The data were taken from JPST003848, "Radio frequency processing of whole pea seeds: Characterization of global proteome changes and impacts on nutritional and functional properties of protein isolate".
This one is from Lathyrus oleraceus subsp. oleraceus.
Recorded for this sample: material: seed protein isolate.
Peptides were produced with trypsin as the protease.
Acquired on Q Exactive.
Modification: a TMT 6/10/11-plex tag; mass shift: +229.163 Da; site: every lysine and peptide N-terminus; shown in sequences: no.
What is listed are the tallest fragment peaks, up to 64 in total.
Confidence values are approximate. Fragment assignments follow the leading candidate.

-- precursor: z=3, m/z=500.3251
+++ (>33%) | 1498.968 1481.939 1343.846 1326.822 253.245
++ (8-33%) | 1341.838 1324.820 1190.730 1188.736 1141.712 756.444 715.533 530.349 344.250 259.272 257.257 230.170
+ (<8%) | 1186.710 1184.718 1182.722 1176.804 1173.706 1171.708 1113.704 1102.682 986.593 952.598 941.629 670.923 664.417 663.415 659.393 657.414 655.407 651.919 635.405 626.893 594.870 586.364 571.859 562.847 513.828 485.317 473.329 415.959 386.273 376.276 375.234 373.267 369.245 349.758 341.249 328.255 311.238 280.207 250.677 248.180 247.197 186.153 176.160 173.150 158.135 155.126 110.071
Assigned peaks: prec 1498.968, intact tag 230.170, a2 715.533, y5 756.444, y3 530.349, y6 1113.704, b4-NH3 952.598, b1 386.273, y2 473.329, y1 376.276, b4++ 485.317, y4 659.393, b5++ 513.828
Putative peptide: RKPEGPK
Reliability: probable, 90%
PTMs: only the fixed ones
Chemical formula: C59[13C]12H122N15[15N]3O16
Calculated monoisotopic mass: 1497.9600 Da
Matched intensity: 26%
Backbone bonds with an ion: 6 of 6
Measured neutral mass: 1497.953 Da
Order not shown by the fragments: none